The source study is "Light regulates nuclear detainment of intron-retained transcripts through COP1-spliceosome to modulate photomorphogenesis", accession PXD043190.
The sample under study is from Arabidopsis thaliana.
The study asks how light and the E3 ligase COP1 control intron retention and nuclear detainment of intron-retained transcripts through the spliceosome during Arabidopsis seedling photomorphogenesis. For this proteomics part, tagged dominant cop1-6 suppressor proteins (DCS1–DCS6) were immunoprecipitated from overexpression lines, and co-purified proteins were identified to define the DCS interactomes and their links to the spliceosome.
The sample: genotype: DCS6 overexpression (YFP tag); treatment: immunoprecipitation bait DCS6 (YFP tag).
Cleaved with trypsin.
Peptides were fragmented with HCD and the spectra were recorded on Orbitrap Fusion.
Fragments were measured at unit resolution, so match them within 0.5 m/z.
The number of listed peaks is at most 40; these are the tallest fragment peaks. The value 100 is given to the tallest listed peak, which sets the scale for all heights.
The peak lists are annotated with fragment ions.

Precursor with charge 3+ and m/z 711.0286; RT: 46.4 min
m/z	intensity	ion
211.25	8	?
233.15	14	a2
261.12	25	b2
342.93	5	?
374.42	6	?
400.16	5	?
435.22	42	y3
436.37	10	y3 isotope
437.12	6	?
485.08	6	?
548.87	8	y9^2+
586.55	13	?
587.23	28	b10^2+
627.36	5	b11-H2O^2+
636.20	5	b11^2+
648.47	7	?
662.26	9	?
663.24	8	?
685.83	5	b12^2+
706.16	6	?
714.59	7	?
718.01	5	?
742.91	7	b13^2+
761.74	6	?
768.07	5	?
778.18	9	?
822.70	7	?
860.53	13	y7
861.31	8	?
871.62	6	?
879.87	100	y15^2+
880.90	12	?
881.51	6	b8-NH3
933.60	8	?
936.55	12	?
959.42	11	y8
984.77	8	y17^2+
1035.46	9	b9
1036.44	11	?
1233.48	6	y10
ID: YPLPQGEIHHVVNPDPYR
Estimated confidence: high
Close rivals: none found
Modified residues: none; Molecular formula: C98H143N27O27; Calculated mass: 2130.0647 Da; Precursor error: -0.3 ppm; Intensity explained: 63%; Cleavages seen: 10 of 17; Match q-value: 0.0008; Measured neutral mass: 2130.064 Da; Order taken from the database: P4-I8, P14-D15, P16-R18